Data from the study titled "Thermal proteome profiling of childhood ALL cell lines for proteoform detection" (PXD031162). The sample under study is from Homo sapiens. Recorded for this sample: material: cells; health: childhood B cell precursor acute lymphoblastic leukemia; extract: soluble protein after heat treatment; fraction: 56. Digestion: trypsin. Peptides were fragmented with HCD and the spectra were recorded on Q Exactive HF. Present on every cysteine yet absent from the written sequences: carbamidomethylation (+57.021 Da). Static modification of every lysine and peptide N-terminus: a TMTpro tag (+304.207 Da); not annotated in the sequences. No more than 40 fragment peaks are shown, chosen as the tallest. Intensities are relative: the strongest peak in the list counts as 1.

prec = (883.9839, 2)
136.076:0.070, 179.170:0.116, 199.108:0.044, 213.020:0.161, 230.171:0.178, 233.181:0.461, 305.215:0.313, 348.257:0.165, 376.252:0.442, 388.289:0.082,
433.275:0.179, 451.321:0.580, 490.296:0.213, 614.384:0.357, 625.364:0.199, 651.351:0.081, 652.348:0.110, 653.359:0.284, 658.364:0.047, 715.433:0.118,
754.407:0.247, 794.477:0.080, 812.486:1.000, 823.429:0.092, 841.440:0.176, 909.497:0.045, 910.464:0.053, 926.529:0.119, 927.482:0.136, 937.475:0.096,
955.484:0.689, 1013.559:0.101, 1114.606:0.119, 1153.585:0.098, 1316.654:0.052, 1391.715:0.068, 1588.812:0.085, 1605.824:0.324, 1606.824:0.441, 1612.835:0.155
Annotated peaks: y1 451.321 | y2 614.384 | y3 715.433 | y4 812.486 | y5 926.529 | y6 1013.559 | y7 1114.606 | y10 1391.715 | b1 376.252 | b2 433.275 | b3 490.296 | b4 653.359 | b5 754.407 | b6 841.440 | b7 955.484 | b9 1153.585 | b10 1316.654 | y4-H2O 794.477 | y5-NH3 909.497 | b6-H2O 823.429 | b7-H2O 937.475 | a1 348.257 | a4 625.364 | a7 927.482 | int. PT 199.108 | imm Y 136.076 | tag ion 305.215
Rank 1: AGGYTSNPTYK
Match probability: 99%
Not ruled out: none found
PTMs: only the fixed ones
Calculated monoisotopic mass: 1765.9496 Da
Precursor error: +2.1 ppm
Matched intensity: 73%
Cleavages seen: 10 of 10
Observed mass: 1765.953 Da
Order taken from the database: none